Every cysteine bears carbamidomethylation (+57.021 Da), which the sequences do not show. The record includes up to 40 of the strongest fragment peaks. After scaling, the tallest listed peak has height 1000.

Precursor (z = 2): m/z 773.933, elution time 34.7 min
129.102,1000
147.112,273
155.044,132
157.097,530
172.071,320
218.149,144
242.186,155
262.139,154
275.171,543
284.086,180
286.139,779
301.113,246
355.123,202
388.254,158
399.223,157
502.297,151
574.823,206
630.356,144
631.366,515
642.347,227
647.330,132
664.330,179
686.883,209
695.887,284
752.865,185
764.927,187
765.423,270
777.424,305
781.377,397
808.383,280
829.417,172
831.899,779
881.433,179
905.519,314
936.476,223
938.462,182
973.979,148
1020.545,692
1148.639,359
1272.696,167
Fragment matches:
147.112 y1
218.149 y2
275.171 y3
388.254 y4
502.297 y5
630.356 y6
777.424 y7
905.519 y8
1020.545 y9
1148.639 y10
574.823 y10++
631.366 y11++
695.887 y12++
157.097 b2
286.139 b3
399.223 b4
642.347 b6
1272.696 b11
686.883 y12-H2O++
129.102 a2
764.927 parent-H2O++
765.423 parent-NH3++
242.186 int(LK)
First choice: GVELKDKFQNIGAK (secure, 99%)
Molecular formula: C69H115N19O21
Theoretical neutral mass: 1545.8515 Da
Explained intensity: 66%
Cleavages seen: 12 of 13
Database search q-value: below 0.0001
From protein: Heat shock protein 60 (100114031, A0A7M7G1E7)
Taxon: Nasonia vitripennis
Neutral mass: 1545.851 Da
Order taken from the database: G1-V2
Another precursor seems to contribute: GNEAANVTGPDGEAVKGSPYAADK (3+, m/z 773.37): b2 172.071, y2 262.139, b3 301.113, y6 664.330, y8 808.383, y9 936.476

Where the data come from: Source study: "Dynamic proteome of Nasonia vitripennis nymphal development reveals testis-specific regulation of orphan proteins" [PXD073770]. The sample material stems from Nasonia vitripennis. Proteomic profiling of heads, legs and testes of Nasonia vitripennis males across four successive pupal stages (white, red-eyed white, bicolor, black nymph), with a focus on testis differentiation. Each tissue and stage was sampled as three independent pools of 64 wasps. Enzymatic digestion was performed using trypsin. Spectrometer: Q Exactive HF.